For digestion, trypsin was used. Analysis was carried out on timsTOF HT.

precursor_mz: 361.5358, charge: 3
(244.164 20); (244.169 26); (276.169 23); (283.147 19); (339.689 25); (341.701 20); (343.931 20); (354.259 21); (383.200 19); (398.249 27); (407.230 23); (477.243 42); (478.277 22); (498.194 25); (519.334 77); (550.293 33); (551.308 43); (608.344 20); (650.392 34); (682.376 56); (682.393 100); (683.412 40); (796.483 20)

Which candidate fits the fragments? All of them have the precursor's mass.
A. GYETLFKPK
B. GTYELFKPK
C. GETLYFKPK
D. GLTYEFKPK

Answer: C, GETLYFKPK. Compare the matched b and y ions: 2 for A, 2 for B, 5 for C and 2 for D.

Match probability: 98%
Assigned peaks: 244.164 y(2); 519.334 y(4); 682.393 y(5); 341.701 y(5)²⁺; 398.249 y(6)²⁺